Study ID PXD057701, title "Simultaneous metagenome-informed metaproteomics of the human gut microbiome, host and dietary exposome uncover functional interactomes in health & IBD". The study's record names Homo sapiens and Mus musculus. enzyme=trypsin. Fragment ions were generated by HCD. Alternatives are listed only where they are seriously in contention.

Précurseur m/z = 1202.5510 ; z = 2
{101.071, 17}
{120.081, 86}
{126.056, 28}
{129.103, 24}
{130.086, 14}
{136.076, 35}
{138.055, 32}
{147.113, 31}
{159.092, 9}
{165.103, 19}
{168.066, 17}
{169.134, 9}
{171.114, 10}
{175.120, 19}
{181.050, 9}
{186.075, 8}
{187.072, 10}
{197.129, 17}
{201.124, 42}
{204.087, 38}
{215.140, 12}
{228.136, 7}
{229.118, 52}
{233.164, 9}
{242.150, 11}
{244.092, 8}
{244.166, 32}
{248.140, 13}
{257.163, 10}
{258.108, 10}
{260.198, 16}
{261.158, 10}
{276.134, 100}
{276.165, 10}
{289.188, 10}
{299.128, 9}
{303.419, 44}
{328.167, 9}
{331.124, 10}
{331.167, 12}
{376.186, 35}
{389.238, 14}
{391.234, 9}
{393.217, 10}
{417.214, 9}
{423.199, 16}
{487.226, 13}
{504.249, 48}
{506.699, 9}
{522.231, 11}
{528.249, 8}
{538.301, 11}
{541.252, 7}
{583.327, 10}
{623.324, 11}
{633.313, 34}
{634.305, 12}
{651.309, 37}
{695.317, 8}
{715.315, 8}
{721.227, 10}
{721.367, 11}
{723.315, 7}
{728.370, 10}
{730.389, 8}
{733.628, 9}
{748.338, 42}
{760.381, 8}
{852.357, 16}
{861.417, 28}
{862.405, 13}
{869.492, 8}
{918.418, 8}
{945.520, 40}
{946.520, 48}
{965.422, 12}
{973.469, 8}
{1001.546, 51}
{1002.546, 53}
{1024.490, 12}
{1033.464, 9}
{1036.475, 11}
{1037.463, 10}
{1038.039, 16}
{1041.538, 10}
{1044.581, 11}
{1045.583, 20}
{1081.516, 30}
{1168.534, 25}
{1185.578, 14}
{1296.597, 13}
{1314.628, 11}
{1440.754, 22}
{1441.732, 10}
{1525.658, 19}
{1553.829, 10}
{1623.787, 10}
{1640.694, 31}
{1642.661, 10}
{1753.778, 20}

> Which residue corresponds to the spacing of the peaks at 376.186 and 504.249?
The observed gap, 128.063, agrees with the residue mass of glutamine (Q), 128.059.

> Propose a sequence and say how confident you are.
DIFQFIDNDQSGYLDEDELK (secure)

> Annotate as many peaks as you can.
147.11 y1, 260.20 y2, 389.24 y3, 633.31 y5, 748.34 y6, 861.42 y7, 1024.49 y8, 1081.52 y9, 1168.53 y10, 1296.60 y11, 1525.66 y13, 1640.69 y14, 1753.78 y15, 229.12 b2, 376.19 b3, 504.25 b4, 651.31 b5, 129.10 y1-H2O, 130.09 y1-NH3, 487.23 b4-NH3, 862.41 b7-NH3, 201.12 a2, 331.12 int(DQS), 101.07 imm Q, 120.08 imm F, 136.08 imm Y

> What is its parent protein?
Oncomodulin (Ocm, P51879, Mus musculus), residues 46 to 65.